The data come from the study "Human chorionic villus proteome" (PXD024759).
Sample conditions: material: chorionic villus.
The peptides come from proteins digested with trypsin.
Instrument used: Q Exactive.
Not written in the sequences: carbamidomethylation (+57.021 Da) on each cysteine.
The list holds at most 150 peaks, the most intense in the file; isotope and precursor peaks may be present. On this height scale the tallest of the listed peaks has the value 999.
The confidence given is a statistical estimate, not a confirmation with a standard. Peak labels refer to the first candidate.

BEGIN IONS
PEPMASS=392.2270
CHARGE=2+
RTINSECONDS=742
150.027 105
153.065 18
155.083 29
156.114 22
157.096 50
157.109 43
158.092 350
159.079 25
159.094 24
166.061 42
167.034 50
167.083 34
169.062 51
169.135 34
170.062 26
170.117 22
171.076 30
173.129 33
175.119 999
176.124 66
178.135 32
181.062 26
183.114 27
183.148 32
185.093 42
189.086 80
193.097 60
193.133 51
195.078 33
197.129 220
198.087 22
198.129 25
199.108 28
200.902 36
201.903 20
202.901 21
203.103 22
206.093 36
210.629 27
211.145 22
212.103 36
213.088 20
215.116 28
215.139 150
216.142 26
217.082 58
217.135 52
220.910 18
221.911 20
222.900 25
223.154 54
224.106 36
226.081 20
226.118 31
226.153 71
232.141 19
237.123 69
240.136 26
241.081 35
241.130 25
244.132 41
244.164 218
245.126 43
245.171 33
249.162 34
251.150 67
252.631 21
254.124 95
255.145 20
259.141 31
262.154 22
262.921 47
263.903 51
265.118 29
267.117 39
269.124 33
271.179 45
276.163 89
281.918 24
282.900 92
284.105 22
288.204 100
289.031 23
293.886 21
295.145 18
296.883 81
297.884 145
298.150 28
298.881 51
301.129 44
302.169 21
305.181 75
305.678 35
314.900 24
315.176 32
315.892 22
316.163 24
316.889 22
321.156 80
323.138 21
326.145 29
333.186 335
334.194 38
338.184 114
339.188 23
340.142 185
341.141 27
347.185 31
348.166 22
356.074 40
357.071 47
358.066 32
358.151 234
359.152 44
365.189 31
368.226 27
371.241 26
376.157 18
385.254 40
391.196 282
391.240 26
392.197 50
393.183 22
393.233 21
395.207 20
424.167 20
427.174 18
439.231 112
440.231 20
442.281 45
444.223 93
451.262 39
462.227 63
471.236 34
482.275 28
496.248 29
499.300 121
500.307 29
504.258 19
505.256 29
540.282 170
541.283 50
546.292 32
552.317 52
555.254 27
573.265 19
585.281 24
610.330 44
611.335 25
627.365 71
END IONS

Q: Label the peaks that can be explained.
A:
175.12	y1 +R
288.20	y2 +L
385.25	y3 +P
442.28	y4 +G
499.30	y5 +G
627.37	y6 +Q
157.10	b2 +GV
496.25	b6
157.11	y1-18
158.09	y1-17
271.18	y2-17
368.23	y3-17
482.28	y5-17
610.33	y6-17
212.10	int GGP
159.09	y1-17 M+1
176.12	y1 M+1
500.31	y5 M+1
611.34	y6-17 M+1

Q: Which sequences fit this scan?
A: GVQGGPLR
ID confidence: very strong
Close rivals: none found

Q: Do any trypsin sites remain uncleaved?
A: Zero missed sites.

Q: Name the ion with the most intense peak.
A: Peak at m/z 175.119, assigned y1: the last residue (R), charge 1+.

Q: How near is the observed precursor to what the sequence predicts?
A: The error is -0.6 ppm, given a calculated m/z of 392.2272.